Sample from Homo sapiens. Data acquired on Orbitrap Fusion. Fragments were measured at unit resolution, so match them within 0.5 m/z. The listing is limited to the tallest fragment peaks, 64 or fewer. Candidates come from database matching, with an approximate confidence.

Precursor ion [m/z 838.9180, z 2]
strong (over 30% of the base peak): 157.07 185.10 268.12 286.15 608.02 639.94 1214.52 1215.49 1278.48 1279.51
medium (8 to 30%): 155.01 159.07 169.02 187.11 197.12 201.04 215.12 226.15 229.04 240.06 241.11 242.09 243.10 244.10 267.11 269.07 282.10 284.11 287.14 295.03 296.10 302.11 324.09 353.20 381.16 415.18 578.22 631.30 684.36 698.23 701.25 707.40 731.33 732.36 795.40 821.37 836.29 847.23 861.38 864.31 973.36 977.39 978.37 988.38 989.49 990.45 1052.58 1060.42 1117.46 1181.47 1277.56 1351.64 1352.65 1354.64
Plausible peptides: {"ALTLPGSSENEYIM[Oxidation]K[Label:13C(6)15N(2)]": "99%"}
Modifications: oxidation on M14 and a heavy SILAC label on K15 | Elemental formula: C66[13C]6H117N15[15N]2O26S | Monoisotopic mass: 1675.8218 Da | Backbone bonds with an ion: 10 of 14 | Neutral mass: 1675.821 Da | Residues whose order the peaks leave open: A1-L2, G6-E9
Fragment assignments: 155.01 y1; 157.07 a2; 185.10 b2; 268.12 b3-H2O; 284.11 y2-H2O; 286.15 b3; 302.11 y2; 381.16 b4-H2O; 415.18 y3; 578.22 y4; 639.94 y11++; 707.40 y5; 821.37 y6; 1181.47 y10; 1278.48 y11; 1279.51 y11 iso1